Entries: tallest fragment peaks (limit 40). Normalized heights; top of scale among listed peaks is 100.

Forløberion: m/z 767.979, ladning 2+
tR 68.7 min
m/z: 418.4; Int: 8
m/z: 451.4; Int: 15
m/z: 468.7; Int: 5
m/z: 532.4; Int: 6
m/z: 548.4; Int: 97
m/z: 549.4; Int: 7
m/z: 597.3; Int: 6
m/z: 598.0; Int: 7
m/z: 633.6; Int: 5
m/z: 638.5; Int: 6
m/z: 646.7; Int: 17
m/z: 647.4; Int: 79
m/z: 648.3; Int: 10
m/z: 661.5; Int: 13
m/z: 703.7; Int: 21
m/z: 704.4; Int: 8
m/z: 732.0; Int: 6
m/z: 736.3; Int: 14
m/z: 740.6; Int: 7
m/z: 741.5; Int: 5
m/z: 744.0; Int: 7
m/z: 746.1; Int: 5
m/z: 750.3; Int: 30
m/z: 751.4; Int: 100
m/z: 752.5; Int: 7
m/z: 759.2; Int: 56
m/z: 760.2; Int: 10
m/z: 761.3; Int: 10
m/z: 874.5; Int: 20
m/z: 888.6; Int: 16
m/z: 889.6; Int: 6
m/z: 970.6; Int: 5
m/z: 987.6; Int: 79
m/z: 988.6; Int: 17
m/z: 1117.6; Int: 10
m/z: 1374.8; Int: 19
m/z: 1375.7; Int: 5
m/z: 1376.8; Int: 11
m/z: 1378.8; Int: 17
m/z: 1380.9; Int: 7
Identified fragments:
451.4,y1
548.4,y2
661.5,y3
888.6,y5
1117.6,y7
418.4,b1
532.4,b2
647.4,b3
874.5,b5
987.6,b6
970.6,b6-NH3
759.2,prec-H2O^2
549.4,y2+i
648.3,b3+i
889.6,y5+i
988.6,b6+i
Putative IDs:
1) [TMTpro]-LNDNLLPK[TMTpro] (prob. 0.99)
Monoisotopic mass: 1533.9376 Da; Bonds covered: 6 of 7; Measured neutral mass: 1533.943 Da

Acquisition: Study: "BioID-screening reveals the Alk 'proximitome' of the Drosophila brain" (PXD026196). The sample is from Drosophila melanogaster. Sample details: material: larval brain; extract: streptavidin pull-down of biotinylated proteins. The digest was prepared with trypsin. Fragmentation by CID; spectra measured on Orbitrap Fusion Lumos. MS2 resolution: low (0.5 m/z tolerance).